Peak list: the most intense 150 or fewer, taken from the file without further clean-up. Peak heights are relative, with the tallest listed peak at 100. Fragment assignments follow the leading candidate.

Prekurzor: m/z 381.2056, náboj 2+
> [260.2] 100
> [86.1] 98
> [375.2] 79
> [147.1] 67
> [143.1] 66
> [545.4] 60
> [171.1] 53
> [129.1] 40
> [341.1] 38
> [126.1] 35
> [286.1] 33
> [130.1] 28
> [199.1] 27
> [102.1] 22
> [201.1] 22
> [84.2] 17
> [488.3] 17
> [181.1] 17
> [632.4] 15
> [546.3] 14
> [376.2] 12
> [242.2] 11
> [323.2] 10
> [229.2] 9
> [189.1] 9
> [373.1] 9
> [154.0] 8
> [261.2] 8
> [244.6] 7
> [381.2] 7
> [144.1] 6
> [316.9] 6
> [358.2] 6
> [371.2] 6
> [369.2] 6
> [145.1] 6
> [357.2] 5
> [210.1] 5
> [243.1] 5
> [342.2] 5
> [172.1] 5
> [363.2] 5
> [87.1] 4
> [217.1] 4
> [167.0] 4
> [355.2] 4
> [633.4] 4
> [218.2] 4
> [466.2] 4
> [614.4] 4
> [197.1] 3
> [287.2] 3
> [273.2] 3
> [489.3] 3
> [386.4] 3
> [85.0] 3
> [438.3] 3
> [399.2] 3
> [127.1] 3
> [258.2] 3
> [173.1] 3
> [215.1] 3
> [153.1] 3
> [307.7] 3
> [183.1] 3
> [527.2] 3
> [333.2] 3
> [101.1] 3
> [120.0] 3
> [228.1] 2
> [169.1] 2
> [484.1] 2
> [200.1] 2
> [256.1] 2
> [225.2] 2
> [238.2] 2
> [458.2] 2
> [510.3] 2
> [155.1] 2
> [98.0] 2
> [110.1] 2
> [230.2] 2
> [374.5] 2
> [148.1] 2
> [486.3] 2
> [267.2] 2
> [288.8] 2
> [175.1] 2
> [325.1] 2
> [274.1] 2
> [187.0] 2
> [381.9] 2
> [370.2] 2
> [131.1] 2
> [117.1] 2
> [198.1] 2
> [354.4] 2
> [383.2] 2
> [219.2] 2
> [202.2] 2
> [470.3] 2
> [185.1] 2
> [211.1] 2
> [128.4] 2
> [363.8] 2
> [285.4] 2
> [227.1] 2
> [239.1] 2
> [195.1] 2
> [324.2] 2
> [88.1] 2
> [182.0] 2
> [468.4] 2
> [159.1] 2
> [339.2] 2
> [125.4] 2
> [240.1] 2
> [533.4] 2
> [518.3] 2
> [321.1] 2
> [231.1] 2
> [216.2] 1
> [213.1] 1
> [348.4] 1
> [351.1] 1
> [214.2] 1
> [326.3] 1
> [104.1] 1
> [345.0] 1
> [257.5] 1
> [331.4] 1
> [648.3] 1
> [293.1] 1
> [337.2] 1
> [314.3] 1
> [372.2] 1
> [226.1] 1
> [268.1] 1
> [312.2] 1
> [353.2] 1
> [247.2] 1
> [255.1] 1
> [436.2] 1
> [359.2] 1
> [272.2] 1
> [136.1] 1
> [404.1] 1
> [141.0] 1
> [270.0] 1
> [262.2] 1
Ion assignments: L/I immonium 86.1, a1 102.1, y1-H2O 129.1, y1 147.1, a2 189.1, b2-H2O 199.1, b2 217.1, y2-H2O 242.2, b3-H2O 256.1, y2 260.2, y3-H2O 357.2, y3-NH3 358.2, y3-NH3 13C 359.2, b4-H2O 369.2, b4-H2O 13C 370.2, precursor-NH3^2+ 373.1, y3 375.2, y3 13C 376.2, y4 488.3, y4 13C 489.3, y5 545.4, y5 13C 546.3, y6-H2O 614.4, y6 632.4, y6 13C 633.4
Peptide: ESGIDLK
Chance of being right: 0.99
Chemical formula: C32H56N8O13; Theoretical neutral mass: 760.3967 Da; Precursor mass error: -0.0 ppm; Matched intensity: 50%; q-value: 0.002; Species: Ruminiclostridium cellulolyticum

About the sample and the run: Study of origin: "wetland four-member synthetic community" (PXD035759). Sample conditions: organism: Ruminiclostridium cellulolyticum + Desulfovibrio vulgaris + Methanospirillum hungatei + Methanosaeta concilii; strain: H10 + Hildenborough + JF-1 + GP6; material: cells (quad-culture cell pellet); medium: modified VM medium with 10 g/L cellulose. Digestion protease: trypsin. Spectra were recorded on LTQ Orbitrap Elite using HCD fragmentation. Fragment tolerance: 0.5 m/z.